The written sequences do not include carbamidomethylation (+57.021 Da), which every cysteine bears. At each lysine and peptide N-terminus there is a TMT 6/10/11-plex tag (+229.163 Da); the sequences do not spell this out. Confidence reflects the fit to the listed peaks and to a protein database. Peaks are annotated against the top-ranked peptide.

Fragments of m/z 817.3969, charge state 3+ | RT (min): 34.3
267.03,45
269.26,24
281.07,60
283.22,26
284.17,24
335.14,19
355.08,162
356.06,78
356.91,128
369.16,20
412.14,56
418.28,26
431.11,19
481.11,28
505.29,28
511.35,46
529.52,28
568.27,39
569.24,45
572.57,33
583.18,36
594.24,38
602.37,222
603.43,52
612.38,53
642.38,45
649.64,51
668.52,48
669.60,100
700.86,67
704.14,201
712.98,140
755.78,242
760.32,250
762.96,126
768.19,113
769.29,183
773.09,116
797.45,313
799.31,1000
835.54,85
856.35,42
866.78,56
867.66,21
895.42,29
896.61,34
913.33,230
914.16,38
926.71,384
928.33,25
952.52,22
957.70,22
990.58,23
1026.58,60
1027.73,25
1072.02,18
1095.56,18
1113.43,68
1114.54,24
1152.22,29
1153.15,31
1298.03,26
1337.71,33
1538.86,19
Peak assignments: 418.28 = y3, 505.29 = y4, 511.35 = b3-H2O, 529.52 = b3, 572.57 = y11-H3PO4^2, 602.37 = y5, 603.43 = y5 13C, 612.38 = y11-H2O^2, 642.38 = b4, 669.60 = b11^2, 704.14 = b12-H2O^2, 712.98 = b12^2, 755.78 = b5, 760.32 = b13-H2O^2, 762.96 = y14^2, 769.29 = y6, 797.45 = b14^2, 799.31 = y16-H3PO4^2, 856.35 = y7, 895.42 = y8-H2O, 913.33 = y8, 914.16 = y8 13C, 926.71 = b7, 952.52 = y18-H2O^2, 1026.58 = y9, 1027.73 = y9 13C, 1113.43 = y10, 1114.54 = y10 13C, 1337.71 = b11
Rank 1: LGELLGNPEGQSLGSS[+79.9663]PSQDR, probability 0.80; else LGELLGNPEGQSLGS[+79.9663]SPSQDR, probability 0.15
Positional isomers that this scan does not fully resolve.
Protein: Zinc finger protein 623 (ZNF623, O75123)
Species: Homo sapiens
Neutral mass: 2449.169 Da

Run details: Source organism: Homo sapiens. Conditions of this sample: strain: ALL-5 primary acute lymphoblastic leukemia cells; material: cells (G1 phase, elutriated); health: acute lymphoblastic leukemia; medium: Iscove's Modified Dulbecco's Medium with supplements; extract: phosphopeptide enriched (TiO2 and Fe-NTA). The digesting enzyme was trypsin. The spectra were recorded on Orbitrap Fusion Lumos. Expect fragment mass errors of up to 0.5 m/z.